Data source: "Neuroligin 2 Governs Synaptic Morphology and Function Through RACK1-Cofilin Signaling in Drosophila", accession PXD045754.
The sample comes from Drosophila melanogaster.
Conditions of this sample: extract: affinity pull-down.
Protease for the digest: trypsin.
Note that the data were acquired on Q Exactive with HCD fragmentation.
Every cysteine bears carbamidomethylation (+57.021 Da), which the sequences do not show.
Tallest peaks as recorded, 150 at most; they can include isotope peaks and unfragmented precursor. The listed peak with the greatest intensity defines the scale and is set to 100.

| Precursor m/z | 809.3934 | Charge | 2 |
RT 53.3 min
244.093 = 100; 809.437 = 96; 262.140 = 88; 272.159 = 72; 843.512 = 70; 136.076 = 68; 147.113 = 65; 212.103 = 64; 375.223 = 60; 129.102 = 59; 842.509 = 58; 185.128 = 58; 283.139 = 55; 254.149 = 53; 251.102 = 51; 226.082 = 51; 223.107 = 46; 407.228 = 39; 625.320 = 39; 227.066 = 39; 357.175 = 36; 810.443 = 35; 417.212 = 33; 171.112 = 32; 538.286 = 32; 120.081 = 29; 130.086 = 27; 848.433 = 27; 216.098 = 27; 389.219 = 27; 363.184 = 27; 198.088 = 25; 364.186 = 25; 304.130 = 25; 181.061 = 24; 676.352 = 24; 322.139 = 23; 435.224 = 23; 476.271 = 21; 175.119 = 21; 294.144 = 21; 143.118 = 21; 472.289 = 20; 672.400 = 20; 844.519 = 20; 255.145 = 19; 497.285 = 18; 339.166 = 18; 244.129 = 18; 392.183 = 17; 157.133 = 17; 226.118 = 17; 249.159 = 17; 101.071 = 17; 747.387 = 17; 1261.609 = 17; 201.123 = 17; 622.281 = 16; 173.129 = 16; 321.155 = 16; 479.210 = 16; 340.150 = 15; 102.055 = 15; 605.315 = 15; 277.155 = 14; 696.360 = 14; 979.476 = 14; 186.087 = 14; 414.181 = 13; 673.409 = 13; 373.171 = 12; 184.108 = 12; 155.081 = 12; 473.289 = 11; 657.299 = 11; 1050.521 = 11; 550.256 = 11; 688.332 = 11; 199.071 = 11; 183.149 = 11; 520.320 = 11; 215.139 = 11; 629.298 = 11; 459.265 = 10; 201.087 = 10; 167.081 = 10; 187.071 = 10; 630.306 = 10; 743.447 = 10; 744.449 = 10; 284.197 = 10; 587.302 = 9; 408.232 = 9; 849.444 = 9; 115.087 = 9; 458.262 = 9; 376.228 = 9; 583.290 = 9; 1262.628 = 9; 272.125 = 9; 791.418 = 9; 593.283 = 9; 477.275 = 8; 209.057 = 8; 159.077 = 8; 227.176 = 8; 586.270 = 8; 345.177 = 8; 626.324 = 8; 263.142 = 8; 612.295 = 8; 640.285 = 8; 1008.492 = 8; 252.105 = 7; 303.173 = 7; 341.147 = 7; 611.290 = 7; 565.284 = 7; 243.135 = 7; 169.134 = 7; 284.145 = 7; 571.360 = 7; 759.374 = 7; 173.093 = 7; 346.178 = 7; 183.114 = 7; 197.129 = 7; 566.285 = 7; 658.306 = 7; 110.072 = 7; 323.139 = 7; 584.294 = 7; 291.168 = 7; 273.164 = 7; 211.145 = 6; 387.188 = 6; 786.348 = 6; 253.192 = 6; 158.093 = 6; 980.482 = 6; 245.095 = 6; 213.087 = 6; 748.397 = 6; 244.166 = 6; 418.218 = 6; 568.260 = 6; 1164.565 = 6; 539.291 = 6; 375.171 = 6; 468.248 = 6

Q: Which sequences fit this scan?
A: QDLPNAMTAAELTDK [0.99]

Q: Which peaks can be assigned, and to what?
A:
- 147.113: y1
- 262.140: y2
- 363.184: y3
- 476.271: y4
- 605.315: y5
- 676.352: y6
- 747.387: y7
- 848.433: y8
- 979.476: y9
- 1050.521: y10
- 1164.565: y11
- 1261.609: y12
- 244.093: b2
- 357.175: b3
- 129.102: y1-18
- 130.086: y1-17
- 244.129: y2-18
- 345.177: y3-18
- 458.262: y4-18
- 587.302: y5-18
- 226.082: b2-18
- 227.066: b2-17
- 339.166: b3-18
- 340.150: b3-17
- 550.256: b5-18
- 622.281: b6-17
- 101.071: a1
- 216.098: a2
- 272.125: int AAE
- 283.139: int PNA
- 304.130: int AMT
- 373.171: int TAAE
- 375.171: int AMTA
- 414.181: int PNAM
- 102.055: Imm-E
- 245.095: b2 13C
- 263.142: y2 13C
- 284.145: int PNA 13C
- 477.275: y4 13C
- 748.397: y7 13C
- 849.444: y8 13C
- 980.482: y9 13C

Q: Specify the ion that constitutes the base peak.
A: m/z 244.093, ion b2, the first 2 residues (QD), charge 1+.

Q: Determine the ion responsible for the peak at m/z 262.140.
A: m/z 262.140: y2, the last 2 residues (DK), charge 1+.

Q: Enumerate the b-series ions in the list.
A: b2 and b3.

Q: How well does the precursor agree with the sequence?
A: The theoretical m/z is 809.3931, which gives an error of +0.4 ppm.